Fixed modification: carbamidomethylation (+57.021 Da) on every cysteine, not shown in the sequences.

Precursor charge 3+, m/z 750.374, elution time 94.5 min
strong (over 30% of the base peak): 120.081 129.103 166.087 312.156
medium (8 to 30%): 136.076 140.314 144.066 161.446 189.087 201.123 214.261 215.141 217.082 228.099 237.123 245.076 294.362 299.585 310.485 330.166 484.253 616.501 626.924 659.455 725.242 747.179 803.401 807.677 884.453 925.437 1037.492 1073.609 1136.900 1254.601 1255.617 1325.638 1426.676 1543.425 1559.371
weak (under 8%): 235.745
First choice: DTLANTVHSTVDATKNVASSAF
How sure: strong
Mods: none
Chemical formula: C95H153N27O36
Calculated mass: 2248.0972 Da
Matched intensity: 54%
Bonds covered: 8 of 21
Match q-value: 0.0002
From protein: Perilipin-4-like isoform X1 (LOC113502218, A0A7E5WFK9)
Protein positions: 840-861
Taxon: Trichoplusia ni
Neutral mass: 2248.100 Da
Order not shown by the fragments: D1-T2, A4-D12, K15-V17, A18-S20
Peak labels:
mz,ion
120.08,imm. F
166.09,y_1
189.09,a_2
201.12,internal TV
215.14,internal TL
217.08,b_2
237.12,y_2
312.16,b_3-H2O
330.17,b_3
884.45,b_17++
1254.60,b_12
1325.64,b_13
1426.68,b_14

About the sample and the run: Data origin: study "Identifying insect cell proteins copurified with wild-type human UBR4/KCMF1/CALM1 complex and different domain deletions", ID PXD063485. This sample is of Trichoplusia ni origin. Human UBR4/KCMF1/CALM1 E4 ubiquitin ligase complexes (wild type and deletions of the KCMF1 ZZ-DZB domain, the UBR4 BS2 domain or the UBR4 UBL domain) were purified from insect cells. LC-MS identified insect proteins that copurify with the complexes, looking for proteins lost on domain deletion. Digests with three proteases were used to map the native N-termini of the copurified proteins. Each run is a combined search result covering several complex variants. Recorded for this sample: strain: High Five cells; material: purified recombinant human UBR4/KCMF1/CALM1 complex with copurified insect proteins; extract: HisTrap affinity and size-exclusion purification. Protease: Asp-N. Spectra from Orbitrap Exploris 480, fragmentation method HCD.